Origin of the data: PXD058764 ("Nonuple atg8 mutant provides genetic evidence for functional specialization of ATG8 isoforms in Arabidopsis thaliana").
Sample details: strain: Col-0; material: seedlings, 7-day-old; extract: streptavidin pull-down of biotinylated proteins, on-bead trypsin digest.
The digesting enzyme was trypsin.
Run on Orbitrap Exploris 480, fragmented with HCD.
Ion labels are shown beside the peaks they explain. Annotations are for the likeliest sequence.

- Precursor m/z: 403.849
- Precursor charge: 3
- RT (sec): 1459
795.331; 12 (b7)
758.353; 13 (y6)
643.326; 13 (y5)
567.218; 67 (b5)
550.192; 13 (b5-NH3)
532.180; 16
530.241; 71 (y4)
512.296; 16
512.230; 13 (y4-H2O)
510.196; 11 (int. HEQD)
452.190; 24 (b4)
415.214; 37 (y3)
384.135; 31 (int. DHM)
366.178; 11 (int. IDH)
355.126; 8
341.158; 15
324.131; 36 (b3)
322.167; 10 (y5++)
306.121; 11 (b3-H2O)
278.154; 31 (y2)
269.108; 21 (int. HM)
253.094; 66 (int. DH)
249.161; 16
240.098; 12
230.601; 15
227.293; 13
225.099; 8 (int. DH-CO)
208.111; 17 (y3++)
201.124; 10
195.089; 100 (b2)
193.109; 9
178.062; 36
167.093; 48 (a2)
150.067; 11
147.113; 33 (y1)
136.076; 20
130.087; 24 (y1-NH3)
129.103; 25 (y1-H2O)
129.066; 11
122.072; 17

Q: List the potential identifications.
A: GHEQDIDHMK (prob. 99%)

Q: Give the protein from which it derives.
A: Methylcrotonoyl-CoA carboxylase subunit alpha, mitochondrial (MCCA, Q42523), residues 172 to 181; the same sequence is also encoded elsewhere (other genes: 2).

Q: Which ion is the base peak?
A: Peak m/z 195.089 -> b2: the first 2 residues (GH), charge 1+.

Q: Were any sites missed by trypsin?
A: Missed sites: 0.

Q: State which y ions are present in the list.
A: y1, y2, y3, y4, y5 and y6.